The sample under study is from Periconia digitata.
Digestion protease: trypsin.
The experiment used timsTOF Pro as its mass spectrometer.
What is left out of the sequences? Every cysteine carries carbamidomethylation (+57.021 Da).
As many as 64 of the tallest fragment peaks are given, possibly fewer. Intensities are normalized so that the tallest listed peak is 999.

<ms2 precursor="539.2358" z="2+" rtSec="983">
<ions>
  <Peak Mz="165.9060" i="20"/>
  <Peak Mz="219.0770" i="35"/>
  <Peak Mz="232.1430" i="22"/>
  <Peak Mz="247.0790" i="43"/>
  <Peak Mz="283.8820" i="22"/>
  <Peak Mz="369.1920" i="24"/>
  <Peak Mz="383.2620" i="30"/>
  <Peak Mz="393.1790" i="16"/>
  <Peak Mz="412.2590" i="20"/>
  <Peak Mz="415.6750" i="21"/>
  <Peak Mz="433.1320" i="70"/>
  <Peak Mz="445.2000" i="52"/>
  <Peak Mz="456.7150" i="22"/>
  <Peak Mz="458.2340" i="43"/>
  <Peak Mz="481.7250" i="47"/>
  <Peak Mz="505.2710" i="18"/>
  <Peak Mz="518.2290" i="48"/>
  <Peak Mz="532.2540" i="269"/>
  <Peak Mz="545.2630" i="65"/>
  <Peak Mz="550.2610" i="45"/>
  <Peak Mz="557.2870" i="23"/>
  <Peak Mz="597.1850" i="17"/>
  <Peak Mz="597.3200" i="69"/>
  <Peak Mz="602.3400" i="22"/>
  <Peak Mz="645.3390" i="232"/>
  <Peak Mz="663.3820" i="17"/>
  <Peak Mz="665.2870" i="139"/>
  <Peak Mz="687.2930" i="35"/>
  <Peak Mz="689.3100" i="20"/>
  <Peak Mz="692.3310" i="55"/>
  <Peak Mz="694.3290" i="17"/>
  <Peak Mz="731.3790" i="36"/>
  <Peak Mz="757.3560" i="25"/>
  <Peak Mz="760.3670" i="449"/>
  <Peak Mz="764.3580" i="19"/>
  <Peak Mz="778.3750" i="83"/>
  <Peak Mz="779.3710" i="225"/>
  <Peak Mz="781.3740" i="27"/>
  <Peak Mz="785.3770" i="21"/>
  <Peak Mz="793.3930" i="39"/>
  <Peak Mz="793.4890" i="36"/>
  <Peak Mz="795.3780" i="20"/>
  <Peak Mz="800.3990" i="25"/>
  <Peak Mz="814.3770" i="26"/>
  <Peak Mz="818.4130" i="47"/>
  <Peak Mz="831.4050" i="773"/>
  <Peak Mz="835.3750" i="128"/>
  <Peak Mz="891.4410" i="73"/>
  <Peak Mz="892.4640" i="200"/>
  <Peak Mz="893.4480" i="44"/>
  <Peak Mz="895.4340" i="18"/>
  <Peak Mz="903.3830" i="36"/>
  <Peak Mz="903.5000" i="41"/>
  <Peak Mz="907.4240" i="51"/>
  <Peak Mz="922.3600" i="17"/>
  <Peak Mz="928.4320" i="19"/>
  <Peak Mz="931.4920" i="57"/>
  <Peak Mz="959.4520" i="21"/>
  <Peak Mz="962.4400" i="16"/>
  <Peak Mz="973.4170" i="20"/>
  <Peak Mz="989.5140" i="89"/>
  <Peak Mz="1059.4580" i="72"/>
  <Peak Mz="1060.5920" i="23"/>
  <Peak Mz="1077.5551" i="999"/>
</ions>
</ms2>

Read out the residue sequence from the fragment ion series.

Precursor record: m/z 539.2358 | charge 2+ | neutral mass 1076.457 Da.

The y series goes from the C-terminus, and its starting value is water plus a proton (19.018):
y ion 369.1920: +350.1742 = a gap, left open
y ion 532.2540: +163.0620 = Y
y ion 645.3390: +113.0850 = L/I
y ion 760.3670: +115.0280 = D
y ion 831.4050: +71.0380 = A
y ion 962.4400: +131.0350 = M
Step from the final y ion to the whole peptide (MH+): 115.02 = D

b series, N-terminal residue first, counted from a proton (1.007):
b2 247.0790: +246.0717 = a gap, perhaps D + M
b4 433.1320: +186.0530 = a gap, perhaps A + D, or E + G

Together the steps give DMADLY[350.1742 Da], with each open stretch written as its mass. L = Leu or Ile.

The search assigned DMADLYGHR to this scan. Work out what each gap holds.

350.1742 Da is GHR, whose residues add up to 350.181.
Whole peptide: calculated 1076.471 Da, measured 1076.457.

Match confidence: 99%
Identified fragments: [(369.1920, "y3"), (532.2540, "y4"), (645.3390, "y5"), (760.3670, "y6"), (831.4050, "y7"), (962.4400, "y8"), (481.7250, "y8++"), (247.0790, "b2"), (433.1320, "b4"), (814.3770, "y7-NH3"), (219.0770, "a2")]